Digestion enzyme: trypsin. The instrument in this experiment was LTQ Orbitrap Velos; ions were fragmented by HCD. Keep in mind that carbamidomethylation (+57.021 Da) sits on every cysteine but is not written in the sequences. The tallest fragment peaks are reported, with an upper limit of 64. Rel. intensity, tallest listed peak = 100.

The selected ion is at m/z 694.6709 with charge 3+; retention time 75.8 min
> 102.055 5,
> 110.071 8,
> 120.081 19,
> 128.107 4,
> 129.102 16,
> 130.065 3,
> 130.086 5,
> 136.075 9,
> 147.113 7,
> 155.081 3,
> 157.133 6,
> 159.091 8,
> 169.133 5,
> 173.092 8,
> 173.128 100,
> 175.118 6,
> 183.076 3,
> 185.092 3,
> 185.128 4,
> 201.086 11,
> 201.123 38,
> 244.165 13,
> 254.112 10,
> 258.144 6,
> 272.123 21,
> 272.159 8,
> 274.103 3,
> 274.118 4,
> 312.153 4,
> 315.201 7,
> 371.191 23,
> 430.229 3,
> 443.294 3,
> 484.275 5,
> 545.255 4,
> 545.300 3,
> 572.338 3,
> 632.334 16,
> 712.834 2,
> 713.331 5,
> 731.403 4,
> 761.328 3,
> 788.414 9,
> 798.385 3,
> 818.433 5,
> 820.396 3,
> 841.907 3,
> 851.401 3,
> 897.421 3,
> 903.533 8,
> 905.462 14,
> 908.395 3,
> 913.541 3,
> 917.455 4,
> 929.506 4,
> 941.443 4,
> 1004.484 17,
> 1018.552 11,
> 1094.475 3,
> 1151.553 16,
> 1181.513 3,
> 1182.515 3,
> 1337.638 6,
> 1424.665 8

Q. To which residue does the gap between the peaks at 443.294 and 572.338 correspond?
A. A difference of 129.044 is observed; it matches glutamate (E), residue mass 129.043.

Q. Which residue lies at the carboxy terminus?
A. It is lysine (K).

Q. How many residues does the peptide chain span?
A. Its length is 19 residues.

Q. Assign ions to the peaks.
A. {"147.113": "y1 +K", "244.165": "y2 +P", "315.201": "y3 +A", "443.294": "y4 +K", "572.338": "y5 +E", "788.414": "y7 +SE", "917.455": "y8 +E", "1004.484": "y9 +S", "1151.553": "y10 +F", "1337.638": "y11 +W", "1424.665": "y12 +S", "712.834": "y12^2", "941.443": "y17^2", "201.123": "b2 +SL", "272.159": "b3 +A", "545.255": "b6 +ESG", "129.102": "y1-H2O", "130.086": "y1-NH3", "173.128": "a2", "157.133": "internal-LA-CO", "173.092": "internal-AE-CO", "183.076": "internal-AE-H2O", "185.128": "internal-LA", "201.086": "internal-AE", "258.144": "internal-EK", "274.103": "internal-ESG", "274.118": "internal-SW", "102.055": "imm(E)", "120.081": "imm(F)", "159.091": "imm(W)"}

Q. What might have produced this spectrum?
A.
1. SLAESGLSWFSESEEKAPK (0.99)

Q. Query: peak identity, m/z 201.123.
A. The signal at m/z 201.123 corresponds to b2, namely the first 2 residues (SL), charge 1+.

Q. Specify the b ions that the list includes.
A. b2, b3 and b6.

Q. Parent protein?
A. Neuron navigator 1 (NAV1, Q8NEY1), residues 464 to 482.